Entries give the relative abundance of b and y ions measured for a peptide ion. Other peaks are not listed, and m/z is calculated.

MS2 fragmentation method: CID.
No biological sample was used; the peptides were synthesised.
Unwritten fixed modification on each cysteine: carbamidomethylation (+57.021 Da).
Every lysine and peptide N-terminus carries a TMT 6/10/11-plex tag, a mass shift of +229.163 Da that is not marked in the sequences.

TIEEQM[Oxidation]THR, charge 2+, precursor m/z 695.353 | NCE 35
[312.178,0.146] = y2
[331.218,0.390] = b1
[344.663,0.024] = y5++
[413.226,0.146] = y3
[444.302,0.366] = b2
[530.248,0.073] = y8++
[560.261,0.122] = y4
[573.345,1.000] = b3
[608.297,0.195] = b8++
[688.320,0.317] = y5
[702.387,0.537] = b4
[817.362,0.488] = y6
[830.446,0.219] = b5
[946.405,0.293] = y7
[977.481,0.195] = b6
[1059.489,0.244] = y8
[1078.529,0.171] = b7
[1215.588,0.488] = b8

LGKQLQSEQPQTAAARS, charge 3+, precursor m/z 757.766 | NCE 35
[333.188,0.020] = y3
[343.254,0.030] = b1
[379.270,0.040] = b3++
[400.276,0.010] = b2
[401.214,0.020] = y8++
[404.225,0.020] = y4
[443.300,0.060] = b4++
[475.262,0.050] = y5
[499.842,0.240] = b5++
[563.871,0.240] = b6++
[576.310,0.090] = y6
[607.387,0.090] = b7++
[671.908,0.580] = b8++
[704.369,0.070] = y7
[735.938,1.000] = b9++
[784.464,0.070] = b10++
[801.421,0.590] = y8
[848.493,0.100] = b11++
[885.592,0.040] = b4
[899.017,0.060] = b12++
[929.480,0.200] = y9
[934.536,0.030] = b13++
[936.510,0.010] = y15++
[965.021,0.200] = y16++
[970.054,0.070] = b14++
[998.676,0.030] = b5
[1005.573,0.080] = b15++
[1058.522,0.590] = y10
[1126.735,0.030] = b6
[1145.555,0.160] = y11
[1273.613,0.040] = y12
[1342.809,0.030] = b8
[1386.697,0.040] = y13
[1470.868,0.050] = b9
[1514.756,0.010] = y14

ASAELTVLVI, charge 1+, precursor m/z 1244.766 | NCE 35
[388.239,0.010] = b2
[588.319,0.070] = b4
[701.403,0.100] = b5
[802.451,0.170] = b6
[857.534,0.030] = y8
[901.519,0.360] = b7
[1014.603,0.800] = b8
[1113.672,1.000] = b9

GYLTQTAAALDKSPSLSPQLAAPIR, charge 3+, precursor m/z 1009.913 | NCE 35
[385.256,0.030] = y3
[433.266,0.010] = y8++
[450.255,0.030] = b2
[456.293,0.010] = y4
[563.339,0.030] = b3
[576.840,0.010] = y11++
[664.387,0.050] = b4
[768.473,0.010] = y7
[792.445,0.080] = b5
[846.490,0.210] = b12++
[847.512,1.000] = y14++
[865.525,0.090] = y8
[890.006,0.340] = b13++
[893.493,0.060] = b6
[905.025,0.080] = y15++
[938.533,0.040] = b14++
[952.557,0.150] = y9
[961.567,0.120] = y16++
[964.530,0.140] = b7
[982.049,0.130] = b15++
[997.086,0.070] = y17++
[1032.604,0.050] = y18++
[1035.567,0.070] = b8
[1038.591,0.060] = b16++
[1065.641,0.050] = y10
[1068.123,0.060] = y19++
[1082.107,0.120] = b17++
[1106.604,0.060] = b9
[1118.647,0.070] = y20++
[1152.674,0.030] = y11
[1182.676,0.050] = y21++
[1194.662,0.040] = b19++
[1219.688,0.070] = b10
[1249.726,0.290] = y12
[1251.204,0.120] = b20++
[1286.723,0.040] = b21++
[1289.742,0.100] = y23++
[1322.242,0.140] = b22++
[1334.715,0.380] = b11
[1336.758,0.100] = y13
[1371.274,0.040] = y24++
[1427.310,0.080] = b24++
[1691.973,0.010] = b12
[1694.016,0.020] = y14
[1809.043,0.020] = y15